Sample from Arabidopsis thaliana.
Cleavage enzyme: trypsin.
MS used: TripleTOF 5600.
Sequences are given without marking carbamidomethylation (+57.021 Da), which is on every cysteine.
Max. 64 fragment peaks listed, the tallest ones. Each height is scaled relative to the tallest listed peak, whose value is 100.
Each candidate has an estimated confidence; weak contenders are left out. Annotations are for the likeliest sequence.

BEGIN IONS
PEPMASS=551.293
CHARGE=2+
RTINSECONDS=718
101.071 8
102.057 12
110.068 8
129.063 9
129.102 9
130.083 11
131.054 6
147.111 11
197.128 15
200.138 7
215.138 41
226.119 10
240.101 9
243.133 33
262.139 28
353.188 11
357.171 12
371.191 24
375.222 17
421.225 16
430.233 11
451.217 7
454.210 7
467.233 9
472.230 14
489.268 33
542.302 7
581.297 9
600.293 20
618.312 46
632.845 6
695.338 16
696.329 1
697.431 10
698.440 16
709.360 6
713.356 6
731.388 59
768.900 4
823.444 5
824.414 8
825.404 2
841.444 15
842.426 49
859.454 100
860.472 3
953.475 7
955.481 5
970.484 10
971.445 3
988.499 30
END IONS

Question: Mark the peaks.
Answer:
ion	m/z
y1+	147.111
y2+	262.139
y3+	375.222
y4+	489.268
y5+	618.312
y6+	731.388
y7+	859.454
y7++	430.233
y8+	988.499
b2+	243.133
b3+	371.191
b8+	955.481
y1-H2O+	129.102
y5-H2O+	600.293
y7-H2O+	841.444
y7-NH3+	842.426
y7-H2O++	421.225
y8-H2O+	970.484
b3-H2O+	353.188
b6-H2O+	709.360
a2+	215.138
Imm-Q	101.071
Imm-E	102.057

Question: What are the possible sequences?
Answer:
1. LEQLENLDK: very strong